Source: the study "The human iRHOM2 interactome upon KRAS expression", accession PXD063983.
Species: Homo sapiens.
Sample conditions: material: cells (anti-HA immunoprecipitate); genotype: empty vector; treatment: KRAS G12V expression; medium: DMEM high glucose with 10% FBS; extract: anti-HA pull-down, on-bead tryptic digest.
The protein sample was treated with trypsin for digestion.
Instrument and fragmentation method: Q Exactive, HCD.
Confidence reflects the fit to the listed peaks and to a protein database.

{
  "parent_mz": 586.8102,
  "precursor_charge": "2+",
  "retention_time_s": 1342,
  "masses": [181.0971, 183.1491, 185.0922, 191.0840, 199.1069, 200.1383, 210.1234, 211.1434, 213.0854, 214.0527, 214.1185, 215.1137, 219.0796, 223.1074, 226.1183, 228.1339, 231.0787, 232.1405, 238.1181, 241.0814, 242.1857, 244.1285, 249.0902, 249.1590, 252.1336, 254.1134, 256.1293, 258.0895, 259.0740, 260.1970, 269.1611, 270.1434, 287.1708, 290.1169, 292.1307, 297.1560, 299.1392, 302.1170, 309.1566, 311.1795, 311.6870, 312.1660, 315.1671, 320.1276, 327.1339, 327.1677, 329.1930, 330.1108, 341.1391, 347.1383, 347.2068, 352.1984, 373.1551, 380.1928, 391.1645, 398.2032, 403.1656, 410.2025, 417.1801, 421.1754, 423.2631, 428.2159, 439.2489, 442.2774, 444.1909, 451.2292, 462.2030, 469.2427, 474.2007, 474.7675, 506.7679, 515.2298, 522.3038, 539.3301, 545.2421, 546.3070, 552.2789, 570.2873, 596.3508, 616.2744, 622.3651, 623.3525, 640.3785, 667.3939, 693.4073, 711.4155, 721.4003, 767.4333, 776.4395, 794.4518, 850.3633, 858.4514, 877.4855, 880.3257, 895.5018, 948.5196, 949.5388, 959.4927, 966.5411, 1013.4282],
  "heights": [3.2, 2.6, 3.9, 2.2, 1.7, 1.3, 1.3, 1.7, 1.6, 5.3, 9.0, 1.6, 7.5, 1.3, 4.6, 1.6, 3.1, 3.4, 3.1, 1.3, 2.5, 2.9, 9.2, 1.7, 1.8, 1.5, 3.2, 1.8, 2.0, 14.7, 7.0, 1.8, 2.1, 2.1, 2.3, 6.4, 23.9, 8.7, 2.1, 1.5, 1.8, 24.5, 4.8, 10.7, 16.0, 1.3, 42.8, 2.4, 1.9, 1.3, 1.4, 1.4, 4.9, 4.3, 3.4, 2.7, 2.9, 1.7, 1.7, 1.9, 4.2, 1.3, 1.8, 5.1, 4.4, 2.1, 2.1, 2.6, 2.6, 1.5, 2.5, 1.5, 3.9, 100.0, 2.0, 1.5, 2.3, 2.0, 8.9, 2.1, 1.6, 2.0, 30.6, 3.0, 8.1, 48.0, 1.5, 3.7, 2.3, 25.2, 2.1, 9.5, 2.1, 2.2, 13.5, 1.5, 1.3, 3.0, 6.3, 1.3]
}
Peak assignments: 232.1405 y2 | 329.1930 y3 | 442.2774 y4 | 539.3301 y5 | 640.3785 y6 | 711.4155 y7 | 858.4514 y8 | 959.4927 y9 | 214.1185 b3 | 315.1671 b4 | 462.2030 b5 | 215.1137 y2-NH3 | 312.1660 y3-NH3 | 522.3038 y5-NH3 | 622.3651 y6-H2O | 623.3525 y6-NH3 | 311.6870 y6-H2O++ | 693.4073 y7-H2O | 347.2068 y7-H2O++ | 794.4518 y8-CH4SO | 895.5018 y9-CH4SO | 966.5411 y10-CH4SO | 506.7679 y10-H2O++ | 297.1560 b4-H2O | 398.2032 b5-CH4SO | 444.1909 b5-H2O | 469.2427 b6-CH4SO | 515.2298 b6-H2O | 570.2873 b7-CH4SO | 616.2744 b7-H2O | 287.1708 a4 | 181.0971 TP-H2O internal | 183.1491 PL-CO internal | 191.0840 M[Oxidation]A-CO internal | 199.1069 TP internal | 211.1434 PL internal | 219.0796 M[Oxidation]A internal | 226.1183 AAT-H2O internal | 231.0787 TM[Oxidation]-H2O internal | 244.1285 AAT internal | 249.0902 TM[Oxidation] internal | 252.1336 ATP-H2O internal | 270.1434 ATP internal | 302.1170 ATM[Oxidation]-H2O internal | 320.1276 ATM[Oxidation] internal | 391.1645 AATM[Oxidation] internal | 417.1801 M[Oxidation]ATP internal | 421.1754 TM[Oxidation]AT internal
Putative peptide: AAATM[Oxidation]ATPLPGR (confidence 0.99)
Modified residues: oxidation on M5 | Molecular formula: C49H85N15O16S | Theoretical neutral mass: 1171.6019 Da | Protein: Lamin-B2 (LMNB2, Q03252) | Species: Homo sapiens | Neutral mass: 1171.606 Da